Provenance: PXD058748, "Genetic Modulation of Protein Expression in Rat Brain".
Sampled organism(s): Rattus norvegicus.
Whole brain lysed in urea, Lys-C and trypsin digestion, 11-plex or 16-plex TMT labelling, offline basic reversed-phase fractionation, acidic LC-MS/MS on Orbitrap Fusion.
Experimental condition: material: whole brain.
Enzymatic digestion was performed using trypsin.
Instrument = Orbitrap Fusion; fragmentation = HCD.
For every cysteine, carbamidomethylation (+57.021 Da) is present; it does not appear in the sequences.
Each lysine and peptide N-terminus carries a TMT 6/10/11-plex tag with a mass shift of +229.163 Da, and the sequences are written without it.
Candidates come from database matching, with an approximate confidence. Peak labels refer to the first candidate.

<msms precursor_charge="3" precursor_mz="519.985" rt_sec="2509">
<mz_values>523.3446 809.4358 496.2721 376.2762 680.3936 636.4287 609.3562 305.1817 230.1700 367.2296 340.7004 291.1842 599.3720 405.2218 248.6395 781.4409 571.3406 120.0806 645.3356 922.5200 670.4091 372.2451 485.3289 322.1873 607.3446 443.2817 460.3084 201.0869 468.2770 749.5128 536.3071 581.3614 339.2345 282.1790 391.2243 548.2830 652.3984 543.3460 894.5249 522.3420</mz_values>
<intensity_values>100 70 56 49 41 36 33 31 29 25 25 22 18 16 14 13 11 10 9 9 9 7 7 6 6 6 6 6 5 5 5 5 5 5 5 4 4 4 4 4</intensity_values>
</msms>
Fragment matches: [(376.2762, "y1 +K"), (523.3446, "y2 +F"), (636.4287, "y3 +I"), (749.5128, "y4 +I"), (367.2296, "b1 +H"), (496.2721, "b2 +E"), (248.6395, "b2²⁺"), (609.3562, "b3 +L"), (305.1817, "b3²⁺"), (680.3936, "b4 +A"), (340.7004, "b4²⁺"), (809.4358, "b5 +E"), (405.2218, "b5²⁺"), (922.5200, "b6 +I"), (339.2345, "a1"), (468.2770, "a2"), (581.3614, "a3"), (652.3984, "a4"), (781.4409, "a5"), (894.5249, "a6"), (201.0869, "internal-AE"), (120.0806, "F immonium"), (230.1700, "cleaved tag")]
Sequences that fit:
  HELAEIIFK - 0.99
Modifications: only the fixed ones | Chemical formula: C68[13C]8H122N14[15N]2O18 | Intensity explained: 82% | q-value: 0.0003 | From protein: Small ribosomal subunit protein uS17m (Mrps17, A6J0Q4) | Species: Rattus norvegicus | Neutral mass: 1556.933 Da | Order taken from the database: none
Another precursor seems to contribute: AALNALQPPEFR [z=3] - y2 322.1873, b2 372.2451, b3 485.3289, y4 548.2830, b4 599.3720, y5 645.3356, b5 670.4091